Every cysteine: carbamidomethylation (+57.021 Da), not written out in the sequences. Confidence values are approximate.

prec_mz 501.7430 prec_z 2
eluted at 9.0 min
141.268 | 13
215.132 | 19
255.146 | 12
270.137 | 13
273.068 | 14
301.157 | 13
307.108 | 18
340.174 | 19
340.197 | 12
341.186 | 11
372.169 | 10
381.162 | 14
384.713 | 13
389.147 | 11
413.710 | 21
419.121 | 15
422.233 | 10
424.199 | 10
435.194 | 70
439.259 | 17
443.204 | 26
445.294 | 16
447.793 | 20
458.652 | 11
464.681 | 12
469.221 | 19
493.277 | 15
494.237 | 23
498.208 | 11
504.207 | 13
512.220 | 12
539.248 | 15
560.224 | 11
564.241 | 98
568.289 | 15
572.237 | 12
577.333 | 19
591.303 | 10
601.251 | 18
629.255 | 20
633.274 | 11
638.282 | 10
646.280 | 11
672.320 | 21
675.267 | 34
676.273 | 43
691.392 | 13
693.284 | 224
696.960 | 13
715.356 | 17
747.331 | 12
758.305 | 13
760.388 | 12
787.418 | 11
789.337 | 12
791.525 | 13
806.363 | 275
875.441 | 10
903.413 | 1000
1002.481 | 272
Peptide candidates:
- VPLEECAGK: 0.99
PTMs: only the fixed ones
Chemical formula: C42H71N11O15S
Calculated monoisotopic mass: 1001.4852 Da
Matched intensity: 76%
Bonds covered: 5 of 8
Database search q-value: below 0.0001
Fragment assignments: y8 = 903.41, y7 = 806.36, prec = 1002.48, y6 = 693.28, y5 = 564.24, y4 = 435.19, y6-18 = 675.27, y8-18^2+ = 443.20, internal PLEEC = 629.26, internal PLEE = 469.22, b4 = 439.26, b5 = 568.29, internal EEC = 419.12, y7-17 = 789.34, internal LEE = 372.17

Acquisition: The digesting enzyme was trypsin.